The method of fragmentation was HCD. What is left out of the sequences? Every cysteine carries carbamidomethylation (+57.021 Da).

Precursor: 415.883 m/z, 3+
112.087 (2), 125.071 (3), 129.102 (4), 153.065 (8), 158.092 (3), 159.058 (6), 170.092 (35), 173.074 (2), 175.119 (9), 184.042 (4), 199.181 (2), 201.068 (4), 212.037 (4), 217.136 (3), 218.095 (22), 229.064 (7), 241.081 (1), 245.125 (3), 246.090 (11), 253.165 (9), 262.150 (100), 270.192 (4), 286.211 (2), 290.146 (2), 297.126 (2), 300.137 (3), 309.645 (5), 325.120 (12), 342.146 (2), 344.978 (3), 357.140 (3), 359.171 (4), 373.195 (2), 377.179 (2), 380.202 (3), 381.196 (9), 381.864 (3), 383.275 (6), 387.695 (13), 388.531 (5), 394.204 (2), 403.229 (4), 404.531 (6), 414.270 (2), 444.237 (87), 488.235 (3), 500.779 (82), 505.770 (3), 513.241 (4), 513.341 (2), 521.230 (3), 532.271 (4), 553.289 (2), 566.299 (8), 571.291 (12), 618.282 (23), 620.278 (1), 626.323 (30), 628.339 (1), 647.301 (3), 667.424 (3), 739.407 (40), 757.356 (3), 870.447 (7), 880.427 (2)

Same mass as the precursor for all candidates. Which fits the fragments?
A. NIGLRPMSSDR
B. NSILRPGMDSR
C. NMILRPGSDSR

Answer: C
Matched b and y ions by option: 4 for A, 4 for B and 12 for C.

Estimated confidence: 0.99
Assignments: 112.087 is Imm-R-NH3; 158.092 is y1-NH3; 175.119 is y1; 218.095 is a2; 229.064 is b2-NH3; 245.125 is y2-NH3; 246.090 is b2; 262.150 is y2; 270.192 is internal-LR; 309.645 is y6 2+; 342.146 is b3-NH3; 357.140 is internal-PGSD; 359.171 is b3; 377.179 is y3; 383.275 is internal-ILR; 387.695 is y7 2+; 444.237 is y8 2+; 500.779 is y9 2+; 521.230 is y5; 566.299 is y10 2+; 618.282 is y6; 757.356 is y7-NH3; 870.447 is y8-NH3